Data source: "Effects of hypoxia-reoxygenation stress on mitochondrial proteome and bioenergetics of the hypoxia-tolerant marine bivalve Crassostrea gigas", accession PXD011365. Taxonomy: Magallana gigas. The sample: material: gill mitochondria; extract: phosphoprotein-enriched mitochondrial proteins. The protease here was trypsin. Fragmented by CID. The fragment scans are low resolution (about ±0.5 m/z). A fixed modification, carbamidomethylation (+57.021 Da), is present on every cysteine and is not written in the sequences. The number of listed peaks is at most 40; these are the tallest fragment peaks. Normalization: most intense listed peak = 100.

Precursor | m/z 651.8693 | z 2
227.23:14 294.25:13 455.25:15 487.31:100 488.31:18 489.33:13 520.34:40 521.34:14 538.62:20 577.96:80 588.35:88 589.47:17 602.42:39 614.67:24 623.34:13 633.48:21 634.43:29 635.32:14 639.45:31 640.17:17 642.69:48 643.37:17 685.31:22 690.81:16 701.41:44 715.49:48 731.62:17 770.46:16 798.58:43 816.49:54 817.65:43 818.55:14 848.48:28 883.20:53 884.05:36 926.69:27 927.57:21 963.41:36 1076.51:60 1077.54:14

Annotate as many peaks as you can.
487.31 -> y4 | 588.35 -> y5 +T | 701.41 -> y6 +I | 848.48 -> y7 +F | 963.41 -> y8 +D | 1076.51 -> y9 +L | 227.23 -> b2 +LL | 455.25 -> b4 +LD | 602.42 -> b5 +F | 715.49 -> b6 +I | 816.49 -> b7 +T | 642.69 -> prec-H2O 2+ | 488.31 -> y4 isotope | 589.47 -> y5 isotope | 1077.54 -> y9 isotope

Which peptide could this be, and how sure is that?
LLLDFITPENK, probability 99%